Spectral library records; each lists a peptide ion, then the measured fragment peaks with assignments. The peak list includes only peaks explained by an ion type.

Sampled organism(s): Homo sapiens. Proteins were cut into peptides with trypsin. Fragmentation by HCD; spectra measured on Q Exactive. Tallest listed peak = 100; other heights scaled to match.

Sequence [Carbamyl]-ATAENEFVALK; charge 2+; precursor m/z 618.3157
120.081[27] [F immonium]
129.102[33] [y1-H2O]
130.086[41] [y1-NH3]
145.097[51] [int. TA-CO]
147.113[84] [y1]
155.081[39] [int. TA-H2O]
157.133[14] [int. AL-CO]
171.113[9] [int. VA]
173.092[62] [int. TA]
183.076[14] [int. AE-H2O]
185.128[11] [int. AL]
188.103[16] [a2]
198.087[99] [b2-H2O]
201.087[23] [int. AE]
216.098[59] [b2]
244.092[22] [int. EN]
260.196[41] [y2]
269.124[68] [b3-H2O]
287.135[27] [b3]
302.134[15] [int. TAE]
331.233[100] [y3]
391.160[23] [int. NEF]
416.177[13] [b4]
430.302[38] [y4]
490.228[14] [int. NEFV]
577.370[48] [y5]
659.262[25] [b6]
706.412[34] [y6]
820.455[88] [y7]
931.486[22] [y8-H2O]
932.472[15] [y8-NH3]
949.497[89] [y8]
1020.535[58] [y9]
1121.587[15] [y10]
Confidence: fairly high, 90%

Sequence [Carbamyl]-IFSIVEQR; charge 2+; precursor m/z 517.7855
120.081[52] [F immonium]
129.102[100] [a1]
157.097[54] [b1]
173.129[6] [int. SI-CO]
175.119[13] [y1]
201.124[3] [int. SI]
235.107[6] [int. FS]
286.151[3] [b2-H2O]
303.177[23] [y2]
304.166[14] [b2]
330.181[9] [int. FSI-H2O]
348.192[3] [int. FSI]
373.187[22] [b3-H2O]
391.197[8] [b3]
432.220[15] [y3]
486.270[3] [b4-H2O]
514.262[4] [y4-NH3]
531.288[56] [y4]
644.371[19] [y5]
731.404[62] [y6]
878.470[54] [y7]
Confidence: fairly high, 90%

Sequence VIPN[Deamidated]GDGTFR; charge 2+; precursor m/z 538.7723
120.081[6] [F immonium]
158.092[3] [y1-NH3]
175.119[27] [y1]
185.092[3] [int. PN[Deamidated]-CO]
185.165[31] [a2]
213.087[7] [int. PN[Deamidated]]
213.159[7] [b2]
310.212[3] [b3]
383.192[4] [int. IPN[Deamidated]G]
385.135[5] [int. PN[Deamidated]GD]
423.690[6] [y8-H2O(2+)]
432.696[100] [y8(2+)]
480.256[17] [y4]
652.304[22] [y6]
749.322[3] [y7-H2O]
750.309[2] [y7-NH3]
767.331[46] [y7]
846.373[3] [y8-H2O]
864.383[33] [y8]
Confidence: high, 99%